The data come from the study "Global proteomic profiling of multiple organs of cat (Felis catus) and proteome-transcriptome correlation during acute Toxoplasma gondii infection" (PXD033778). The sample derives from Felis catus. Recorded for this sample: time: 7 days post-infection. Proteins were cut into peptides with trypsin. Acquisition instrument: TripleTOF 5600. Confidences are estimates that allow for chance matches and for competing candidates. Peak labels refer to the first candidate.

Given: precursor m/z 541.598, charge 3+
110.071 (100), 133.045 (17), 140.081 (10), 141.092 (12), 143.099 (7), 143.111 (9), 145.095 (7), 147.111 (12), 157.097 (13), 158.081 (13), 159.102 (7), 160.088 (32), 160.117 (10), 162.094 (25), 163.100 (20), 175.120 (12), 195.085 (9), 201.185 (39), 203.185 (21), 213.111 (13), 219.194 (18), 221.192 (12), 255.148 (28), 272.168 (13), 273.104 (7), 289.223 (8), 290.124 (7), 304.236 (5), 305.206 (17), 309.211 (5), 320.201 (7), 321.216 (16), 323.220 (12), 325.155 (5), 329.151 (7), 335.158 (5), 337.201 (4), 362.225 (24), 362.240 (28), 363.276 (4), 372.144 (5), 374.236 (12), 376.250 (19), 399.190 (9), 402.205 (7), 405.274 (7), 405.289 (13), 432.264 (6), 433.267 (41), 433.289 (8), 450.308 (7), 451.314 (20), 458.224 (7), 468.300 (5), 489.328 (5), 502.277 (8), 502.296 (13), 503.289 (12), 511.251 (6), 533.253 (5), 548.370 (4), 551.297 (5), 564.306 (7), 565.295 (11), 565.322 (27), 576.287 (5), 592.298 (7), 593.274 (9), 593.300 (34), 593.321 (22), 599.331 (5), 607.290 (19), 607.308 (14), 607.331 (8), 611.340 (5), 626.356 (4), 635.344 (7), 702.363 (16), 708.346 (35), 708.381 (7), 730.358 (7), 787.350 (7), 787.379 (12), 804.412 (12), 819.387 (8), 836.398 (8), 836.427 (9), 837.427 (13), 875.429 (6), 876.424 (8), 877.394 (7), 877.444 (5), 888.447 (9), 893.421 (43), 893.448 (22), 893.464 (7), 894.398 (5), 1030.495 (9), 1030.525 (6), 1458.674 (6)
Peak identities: 175.120 -> y1 | 272.168 -> y2 | 607.308 -> y5 | 708.346 -> y6 | 836.398 -> y7 | 893.421 -> y8 | 1030.495 -> y9 | 362.240 -> b1 | 433.267 -> b2 | 593.300 -> b3 | 730.358 -> b4 | 787.379 -> b5 | 458.224 -> b6++ | 255.148 -> y2-NH3 | 533.253 -> y4-NH3 | 819.387 -> y7-NH3 | 875.429 -> y8-H2O | 405.274 -> a2 | 702.363 -> a4 | 110.071 -> Imm-H
Proposed peptides: {"(+304.21)-GAC(+57.02)HGQTGMFPR": "99%"}
PTMs: an iTRAQ 8-plex tag on the N-terminus and carbamidomethylation on C3; Matched intensity: 33%; Taxon: Felis catus; Neutral mass: 1621.772 Da; Residues the ladder does not order: G8-F10